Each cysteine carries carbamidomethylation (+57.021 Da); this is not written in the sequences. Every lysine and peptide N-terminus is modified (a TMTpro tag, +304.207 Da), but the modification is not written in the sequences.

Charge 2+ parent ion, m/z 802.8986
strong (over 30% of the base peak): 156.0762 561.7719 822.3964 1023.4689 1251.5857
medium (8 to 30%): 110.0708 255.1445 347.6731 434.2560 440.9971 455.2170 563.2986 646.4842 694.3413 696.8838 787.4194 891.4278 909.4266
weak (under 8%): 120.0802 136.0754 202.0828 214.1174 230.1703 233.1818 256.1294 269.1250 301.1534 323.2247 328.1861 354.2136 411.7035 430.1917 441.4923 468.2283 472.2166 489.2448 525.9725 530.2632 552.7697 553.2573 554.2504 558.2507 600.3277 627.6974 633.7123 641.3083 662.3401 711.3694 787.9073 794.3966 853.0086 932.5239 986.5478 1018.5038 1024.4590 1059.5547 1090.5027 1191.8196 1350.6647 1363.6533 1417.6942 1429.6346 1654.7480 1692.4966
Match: EEMQSNVEVVH (very strong)
PTMs: only the fixed ones
Theoretical neutral mass: 1603.7837 Da
Mass error: -0.6 ppm
Explained intensity: 57%
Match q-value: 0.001
Protein: Protein NDRG1 (NDRG1, Q92597)
Protein positions: 199-209
Protein's organism: Homo sapiens
Cleavage: one end was not made by the enzyme
Residues whose order the peaks leave open: V7-E8
Annotation: y1 (156.0762) | y2 (255.1445) | y3 (354.2136) | b1 (434.2560) | b2 (563.2986) | b3 (694.3413) | b4 (822.3964) | b5 (909.4266) | b6 (1023.4689) | b8 (1251.5857) | b9 (1350.6647) | b5-H2O (891.4278) | a4 (794.3966) | int SN (202.0828) | int NV (214.1174) | int VEV (328.1861) | int SNVE (430.1917) | imm. H (110.0708)

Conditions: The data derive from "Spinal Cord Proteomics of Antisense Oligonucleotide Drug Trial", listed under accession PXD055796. Derived from Homo sapiens. Recorded for this sample: run type: fraction series; material: spinal cord tissue; extract: high-pH reversed-phase peptide fraction; fraction: 25. Digestion of the proteins employed trypsin. Data were collected with HCD fragmentation on Orbitrap Astral.